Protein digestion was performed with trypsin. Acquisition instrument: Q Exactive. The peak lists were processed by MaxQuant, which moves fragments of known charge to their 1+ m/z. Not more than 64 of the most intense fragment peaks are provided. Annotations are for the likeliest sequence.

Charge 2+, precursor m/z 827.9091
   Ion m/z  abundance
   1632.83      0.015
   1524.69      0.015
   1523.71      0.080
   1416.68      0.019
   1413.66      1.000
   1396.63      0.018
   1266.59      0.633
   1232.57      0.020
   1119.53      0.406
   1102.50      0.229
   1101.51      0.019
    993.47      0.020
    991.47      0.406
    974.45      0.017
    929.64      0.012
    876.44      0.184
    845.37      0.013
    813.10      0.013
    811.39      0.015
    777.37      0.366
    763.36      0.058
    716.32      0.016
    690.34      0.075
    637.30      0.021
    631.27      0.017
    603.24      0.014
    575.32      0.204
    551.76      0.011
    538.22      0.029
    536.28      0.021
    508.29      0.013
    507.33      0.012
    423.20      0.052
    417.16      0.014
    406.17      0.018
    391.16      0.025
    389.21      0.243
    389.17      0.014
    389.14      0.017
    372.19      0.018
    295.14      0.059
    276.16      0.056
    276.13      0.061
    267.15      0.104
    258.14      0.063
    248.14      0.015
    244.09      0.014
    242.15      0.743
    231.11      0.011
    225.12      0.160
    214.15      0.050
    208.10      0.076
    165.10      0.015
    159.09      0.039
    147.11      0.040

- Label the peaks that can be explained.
  y1+ (147.11), immonium W (159.09), a2+ (214.15), b2-NH3+ (225.12), b2+ (242.15), internal QD (244.09), internal QF-CO (248.14), y2-H2O+ (258.14), internal FF-CO (267.15), internal QF (276.13), y2+ (276.16), internal FF (295.14), b3-NH3+ (372.19), internal SDW (389.14), b3+ (389.21), internal FQD (391.16), internal DVSD (417.16), internal QFF (423.20), a4+ (508.29), b4+ (536.28), internal FFQD (538.22), y4+ (575.32), y5+ (690.34), y6+ (777.37), y7+ (876.44), y8-NH3+ (974.45), y8+ (991.47), y9-H2O+ (1101.51), y9-NH3+ (1102.50), y9+ (1119.53), y11-NH3+ (1396.63), y11+ (1413.66), y12-H2O+ (1523.71), y12-NH3+ (1524.69)

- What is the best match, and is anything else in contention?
  LQFFQDVSDWLEK
Confidence in the match: high

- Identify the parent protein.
  Serine/threonine-protein kinase/endoribonuclease IRE2 (ERN2, Q76MJ5), residues 788 to 800.

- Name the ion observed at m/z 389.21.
  You are looking at b3+ at m/z 389.21, which corresponds to the first 3 residues (LQF), charge 1+.

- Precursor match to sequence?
  Error -0.1 ppm vs. calculated m/z 827.9092.